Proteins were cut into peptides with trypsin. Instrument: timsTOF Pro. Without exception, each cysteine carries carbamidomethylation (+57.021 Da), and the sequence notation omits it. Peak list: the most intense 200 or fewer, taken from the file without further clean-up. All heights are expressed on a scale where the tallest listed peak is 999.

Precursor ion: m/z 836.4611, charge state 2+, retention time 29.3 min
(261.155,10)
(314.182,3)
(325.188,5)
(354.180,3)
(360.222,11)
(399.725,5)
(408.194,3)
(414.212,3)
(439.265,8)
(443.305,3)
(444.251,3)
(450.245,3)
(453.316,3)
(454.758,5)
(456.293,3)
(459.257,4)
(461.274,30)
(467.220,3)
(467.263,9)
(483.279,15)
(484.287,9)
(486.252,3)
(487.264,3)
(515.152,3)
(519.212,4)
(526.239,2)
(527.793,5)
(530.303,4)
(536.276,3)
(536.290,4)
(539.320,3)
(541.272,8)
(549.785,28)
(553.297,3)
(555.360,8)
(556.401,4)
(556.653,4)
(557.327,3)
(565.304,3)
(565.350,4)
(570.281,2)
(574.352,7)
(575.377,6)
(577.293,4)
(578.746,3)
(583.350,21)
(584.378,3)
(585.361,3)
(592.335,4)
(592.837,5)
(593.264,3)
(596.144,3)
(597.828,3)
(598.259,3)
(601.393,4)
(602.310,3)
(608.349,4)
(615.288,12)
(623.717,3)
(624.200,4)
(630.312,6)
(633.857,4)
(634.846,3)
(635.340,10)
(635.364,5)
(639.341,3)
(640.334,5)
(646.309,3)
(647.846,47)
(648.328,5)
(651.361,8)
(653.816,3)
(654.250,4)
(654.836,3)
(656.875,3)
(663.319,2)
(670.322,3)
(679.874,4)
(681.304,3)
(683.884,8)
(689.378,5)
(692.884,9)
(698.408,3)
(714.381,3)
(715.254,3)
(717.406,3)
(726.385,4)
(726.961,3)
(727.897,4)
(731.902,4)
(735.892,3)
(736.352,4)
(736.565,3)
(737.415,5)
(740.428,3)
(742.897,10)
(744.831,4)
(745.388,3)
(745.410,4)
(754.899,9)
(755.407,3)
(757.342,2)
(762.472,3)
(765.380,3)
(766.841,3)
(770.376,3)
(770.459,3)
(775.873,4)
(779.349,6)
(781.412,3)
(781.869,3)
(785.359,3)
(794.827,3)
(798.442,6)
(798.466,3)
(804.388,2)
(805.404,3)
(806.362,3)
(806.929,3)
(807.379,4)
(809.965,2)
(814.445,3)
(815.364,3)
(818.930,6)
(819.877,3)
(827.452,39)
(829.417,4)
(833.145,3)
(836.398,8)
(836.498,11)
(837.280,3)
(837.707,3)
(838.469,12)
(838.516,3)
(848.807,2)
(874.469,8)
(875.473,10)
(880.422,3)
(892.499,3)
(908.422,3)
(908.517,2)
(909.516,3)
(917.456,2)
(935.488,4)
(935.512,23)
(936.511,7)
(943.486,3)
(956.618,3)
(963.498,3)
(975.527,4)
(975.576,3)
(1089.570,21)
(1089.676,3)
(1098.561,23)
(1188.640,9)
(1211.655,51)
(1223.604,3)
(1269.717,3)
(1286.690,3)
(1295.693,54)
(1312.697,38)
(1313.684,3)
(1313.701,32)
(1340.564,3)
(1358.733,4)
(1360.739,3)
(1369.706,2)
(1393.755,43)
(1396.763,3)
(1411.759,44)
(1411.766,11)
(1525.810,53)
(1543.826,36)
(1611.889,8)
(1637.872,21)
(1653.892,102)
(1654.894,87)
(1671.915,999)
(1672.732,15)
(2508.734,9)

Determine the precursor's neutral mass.
Applying (m/z − 1.00728) × 2 yields 1670.908 Da.

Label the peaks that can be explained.
1671.915  parent
1295.693  b(12)-NH3
1525.810  b(14)
1211.655  b(11)
647.846  b(12)-H2O^2
1393.755  b(13)-H2O
827.452  parent-H2O^2
1312.697  b(12)
1543.826  y(14)
1313.701  b(12) 13C
461.274  y(4)
549.785  b(10)^2
935.512  b(9)
1098.561  b(10)
1089.570  y(9)
583.350  b(6)
360.222  y(3)
1411.766  b(13)
261.155  y(2)
1188.640  y(10)
754.899  b(14)-NH3^2
467.263  b(5)-NH3
555.360  a(6)
874.469  y(7)
541.272  b(10)-NH3^2
651.361  y(11)^2
936.511  b(9) 13C
574.352  y(5)
798.442  b(8)
737.415  y(6)
648.328  b(12)-NH3^2
399.725  b(8)^2
975.527  y(8)
459.257  b(9)-H2O^2
565.350  b(6)-H2O
679.874  y(12)^2
1358.733  y(12)
354.180  b(4)-NH3
414.212  internal-HYL
781.412  b(8)-NH3
536.276  y(9)-H2O^2
314.182  b(3)
557.327  y(5)-NH3
755.407  b(14)-NH3^2 13C
444.251  y(4)-NH3

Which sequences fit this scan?
1. KGQGLVNTHYLTVNK: 99%

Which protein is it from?
Complement C3 (GSONMT00020946001, A0A060XVF4, Oncorhynchus mykiss), residues 509 to 523 (shared; other genes: 2).

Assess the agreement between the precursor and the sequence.
The theoretical value, m/z 836.4625, yields a relative error of -1.6 ppm.

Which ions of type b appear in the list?
b3, b6, b8, b9, b10, b11, b12, b13 and b14.